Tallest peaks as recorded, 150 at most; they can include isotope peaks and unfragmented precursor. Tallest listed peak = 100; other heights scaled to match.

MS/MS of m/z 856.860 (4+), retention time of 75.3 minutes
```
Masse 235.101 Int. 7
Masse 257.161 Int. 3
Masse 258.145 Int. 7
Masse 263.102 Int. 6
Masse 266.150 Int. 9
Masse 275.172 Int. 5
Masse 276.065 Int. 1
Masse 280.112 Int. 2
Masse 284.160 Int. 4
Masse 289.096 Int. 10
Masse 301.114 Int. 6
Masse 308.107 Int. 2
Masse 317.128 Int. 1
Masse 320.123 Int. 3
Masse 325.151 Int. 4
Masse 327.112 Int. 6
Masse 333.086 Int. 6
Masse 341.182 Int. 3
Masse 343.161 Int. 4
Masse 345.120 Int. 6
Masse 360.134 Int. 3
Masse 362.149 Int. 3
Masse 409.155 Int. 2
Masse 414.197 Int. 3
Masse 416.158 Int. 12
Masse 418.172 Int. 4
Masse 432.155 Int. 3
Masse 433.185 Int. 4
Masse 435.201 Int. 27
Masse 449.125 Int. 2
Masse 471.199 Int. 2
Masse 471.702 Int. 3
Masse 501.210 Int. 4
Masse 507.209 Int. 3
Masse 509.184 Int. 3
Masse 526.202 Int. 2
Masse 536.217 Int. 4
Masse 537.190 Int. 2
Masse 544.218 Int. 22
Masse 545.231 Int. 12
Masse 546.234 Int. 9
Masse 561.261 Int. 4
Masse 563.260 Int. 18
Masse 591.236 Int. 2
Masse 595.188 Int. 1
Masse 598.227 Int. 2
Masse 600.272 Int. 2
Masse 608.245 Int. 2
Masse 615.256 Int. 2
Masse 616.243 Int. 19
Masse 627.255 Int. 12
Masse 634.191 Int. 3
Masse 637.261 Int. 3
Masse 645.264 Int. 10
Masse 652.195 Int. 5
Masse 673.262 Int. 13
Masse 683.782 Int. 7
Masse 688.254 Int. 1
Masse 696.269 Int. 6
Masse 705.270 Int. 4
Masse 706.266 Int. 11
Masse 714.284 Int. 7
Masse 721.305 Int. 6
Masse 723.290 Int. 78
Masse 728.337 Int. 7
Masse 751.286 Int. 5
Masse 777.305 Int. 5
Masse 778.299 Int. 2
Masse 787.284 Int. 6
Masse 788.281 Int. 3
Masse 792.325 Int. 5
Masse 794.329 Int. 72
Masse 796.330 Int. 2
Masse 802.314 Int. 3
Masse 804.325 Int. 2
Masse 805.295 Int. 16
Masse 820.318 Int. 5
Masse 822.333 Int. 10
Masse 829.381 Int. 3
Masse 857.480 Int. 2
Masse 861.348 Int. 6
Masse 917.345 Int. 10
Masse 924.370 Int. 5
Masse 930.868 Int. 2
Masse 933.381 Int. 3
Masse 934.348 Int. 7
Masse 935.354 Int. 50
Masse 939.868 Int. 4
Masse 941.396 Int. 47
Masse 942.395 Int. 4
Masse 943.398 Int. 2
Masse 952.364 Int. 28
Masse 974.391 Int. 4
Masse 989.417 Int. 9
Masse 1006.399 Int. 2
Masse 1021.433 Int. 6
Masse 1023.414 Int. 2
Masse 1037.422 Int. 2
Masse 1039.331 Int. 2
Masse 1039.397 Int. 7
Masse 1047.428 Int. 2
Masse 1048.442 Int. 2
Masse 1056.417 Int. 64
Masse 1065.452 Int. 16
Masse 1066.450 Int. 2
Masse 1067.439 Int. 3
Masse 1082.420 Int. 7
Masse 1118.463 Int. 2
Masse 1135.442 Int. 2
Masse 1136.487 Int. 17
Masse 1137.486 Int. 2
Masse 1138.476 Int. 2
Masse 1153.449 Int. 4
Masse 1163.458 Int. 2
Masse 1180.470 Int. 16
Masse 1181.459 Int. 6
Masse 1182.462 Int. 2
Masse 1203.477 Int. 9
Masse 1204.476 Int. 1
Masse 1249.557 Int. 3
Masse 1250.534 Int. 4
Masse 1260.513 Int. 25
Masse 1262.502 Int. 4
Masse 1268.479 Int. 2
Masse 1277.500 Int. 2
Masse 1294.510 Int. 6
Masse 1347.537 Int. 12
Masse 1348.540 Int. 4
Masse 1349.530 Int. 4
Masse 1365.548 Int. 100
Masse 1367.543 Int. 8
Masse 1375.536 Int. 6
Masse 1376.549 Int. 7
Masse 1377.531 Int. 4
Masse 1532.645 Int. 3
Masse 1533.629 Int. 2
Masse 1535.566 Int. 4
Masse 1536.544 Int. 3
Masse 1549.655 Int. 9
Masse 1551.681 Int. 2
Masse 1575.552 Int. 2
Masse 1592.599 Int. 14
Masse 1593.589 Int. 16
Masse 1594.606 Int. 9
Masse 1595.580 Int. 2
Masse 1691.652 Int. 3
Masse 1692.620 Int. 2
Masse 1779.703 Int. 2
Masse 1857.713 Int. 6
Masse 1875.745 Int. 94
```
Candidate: AIPSC[+57.0215]AQTC[+57.0215]FIDNAPSVGC[+57.0215]DGFDFAC[+57.0215]QC[+57.0215]QK, 99%
Formula: C142H214N40O49S5 | Intensity explained: 59% | Bond coverage: 20 of 29 | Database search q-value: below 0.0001 | Species: Sordaria macrospora | Precursor neutral mass: 3423.411 Da
What each peak is: 275.17 y2 | 435.20 y3 | 563.26 y4 | 723.29 y5 | 362.15 y5^2 | 794.33 y6 | 941.40 y7 | 471.20 y7^2 | 1056.42 y8 | 1203.48 y9 | 1260.51 y10 | 1375.54 y11 | 1535.57 y12 | 1592.60 y13 | 1691.65 y14 | 1875.75 y16 | 600.27 b6 | 728.34 b7 | 829.38 b8 | 989.42 b9 | 1136.49 b10 | 1249.56 b11 | 1549.66 b14 | 257.16 y2-H2O | 258.15 y2-NH3 | 418.17 y3-NH3 | 706.27 y5-NH3 | 777.31 y6-NH3 | 924.37 y7-NH3 | 1039.40 y8-NH3 | 1575.55 y13-NH3 | 1857.71 y16-H2O | 1118.46 b10-H2O | 1532.65 b14-NH3 | 263.10 int(FD) | 266.15 int(PSV-H2O) | 276.07 int(C[+57.0215]D) | 280.11 int(C[+57.0215]F-CO) | 284.16 int(PSV) | 289.10 int(C[+57.0215]Q) | 301.11 int(DNA) | 308.11 int(C[+57.0215]F) | 317.13 int(VGC[+57.0215]) | 320.12 int(DGF) | 327.11 int(PSC[+57.0215]-H2O) | 333.09 int(GC[+57.0215]D) | 341.18 int(PSVG) | 343.16 int(IDN) | 345.12 int(PSC[+57.0215]) | 360.13 int(C[+57.0215]AQ) | 409.16 int(TC[+57.0215]F) | 414.20 int(IDNA) | 416.16 int(PSC[+57.0215]A) | 432.16 int(VGC[+57.0215]D) | 449.13 int(C[+57.0215]QC[+57.0215]) | 501.21 int(PSVGC[+57.0215]) | 536.22 int(C[+57.0215]FID) | 544.22 int(PSC[+57.0215]AQ) | 616.24 int(PSVGC[+57.0215]D) | 645.26 int(PSC[+57.0215]AQT) | 942.40 y7 13C | 943.40 y7 13C2 | 1137.49 b10 13C | 1204.48 y9 13C | 1376.55 y11 13C | 1593.59 y13 13C | 1594.61 y13 13C2

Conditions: In terms of species, the sample is from Sordaria macrospora. Conditions of this sample: strain: R19027 (wild type); genotype: wild type; genome: PRJNA391581; material: mycelium; time: 7 days; medium: BMM liquid medium; method: trypsin digestion, pH 8. The peptides result from digestion with trypsin.